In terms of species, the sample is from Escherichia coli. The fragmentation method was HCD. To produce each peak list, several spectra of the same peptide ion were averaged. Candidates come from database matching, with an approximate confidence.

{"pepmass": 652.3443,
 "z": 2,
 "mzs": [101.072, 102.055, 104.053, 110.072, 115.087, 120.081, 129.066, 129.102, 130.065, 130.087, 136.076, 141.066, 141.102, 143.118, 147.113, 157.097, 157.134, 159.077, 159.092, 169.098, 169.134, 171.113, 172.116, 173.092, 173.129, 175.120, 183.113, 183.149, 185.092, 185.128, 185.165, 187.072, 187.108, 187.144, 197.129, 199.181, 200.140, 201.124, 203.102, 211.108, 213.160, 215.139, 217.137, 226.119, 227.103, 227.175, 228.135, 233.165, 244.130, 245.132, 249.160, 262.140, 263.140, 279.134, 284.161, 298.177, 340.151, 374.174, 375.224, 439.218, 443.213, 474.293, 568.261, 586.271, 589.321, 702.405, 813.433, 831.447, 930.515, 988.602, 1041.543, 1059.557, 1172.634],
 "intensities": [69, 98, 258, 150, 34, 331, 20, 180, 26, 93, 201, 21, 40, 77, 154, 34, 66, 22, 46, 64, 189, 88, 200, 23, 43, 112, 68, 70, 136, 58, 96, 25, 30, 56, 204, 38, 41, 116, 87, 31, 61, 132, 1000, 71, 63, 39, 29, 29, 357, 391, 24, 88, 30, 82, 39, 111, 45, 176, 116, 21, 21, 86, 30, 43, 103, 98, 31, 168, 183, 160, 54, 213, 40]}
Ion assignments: 102.06: imm(E), 104.05: imm(M), 129.10: y(1)-H2O, 130.09: y(1)-NH3, 147.11: y(1), 185.17: int. VL-CO, 213.16: int. VL, 217.14: a(2), 244.13: y(2)-H2O, 245.13: b(2), 262.14: y(2), 263.14: y(2) M+1, 374.17: b(3), 375.22: y(3), 443.21: int. DVLD, 474.29: y(4), 589.32: y(5), 702.41: y(6), 813.43: y(7)-H2O, 831.45: y(7), 930.52: y(8), 1041.54: y(9)-H2O, 1059.56: y(9), 1172.63: y(10)
Peptide call: MLEVEIDVLDK (99%)
Chemical formula: C57H98N12O20S
Calculated monoisotopic mass: 1302.6741 Da
Share of listed intensity explained: 52%
Protein: Hydrogenase maturation factor HypB (hypB, P0AAN3)
Location: 77-87